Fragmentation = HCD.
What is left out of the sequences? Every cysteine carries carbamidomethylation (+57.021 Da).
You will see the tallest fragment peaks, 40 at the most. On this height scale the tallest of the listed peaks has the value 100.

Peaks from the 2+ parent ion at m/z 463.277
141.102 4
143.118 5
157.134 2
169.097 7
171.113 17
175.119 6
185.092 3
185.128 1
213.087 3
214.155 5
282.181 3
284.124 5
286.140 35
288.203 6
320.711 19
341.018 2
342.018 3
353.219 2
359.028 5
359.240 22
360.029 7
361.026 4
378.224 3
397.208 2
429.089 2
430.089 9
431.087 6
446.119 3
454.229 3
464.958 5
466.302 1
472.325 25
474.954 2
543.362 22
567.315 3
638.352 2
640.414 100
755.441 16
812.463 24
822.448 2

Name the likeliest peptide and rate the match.
LGDPALALR (confidence 99%)

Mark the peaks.
m/z 141.102: int. PA-CO
m/z 143.118: a2
m/z 157.134: int. AL-CO
m/z 169.097: int. PA
m/z 171.113: b2
m/z 175.119: y1
m/z 185.092: int. DP-CO
m/z 185.128: int. AL
m/z 213.087: int. DP
m/z 282.181: int. PAL
m/z 284.124: int. DPA
m/z 286.140: b3
m/z 288.203: y2
m/z 320.711: y6++
m/z 353.219: int. PALA
m/z 359.240: y3
m/z 378.224: y7++
m/z 397.208: int. DPAL
m/z 454.229: b5
m/z 466.302: int. PALAL
m/z 472.325: y4
m/z 543.362: y5
m/z 567.315: b6
m/z 638.352: b7
m/z 640.414: y6
m/z 755.441: y7
m/z 812.463: y8

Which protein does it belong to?
Fer3-like protein (FERD3L, Q96RJ6), residues 39 to 47.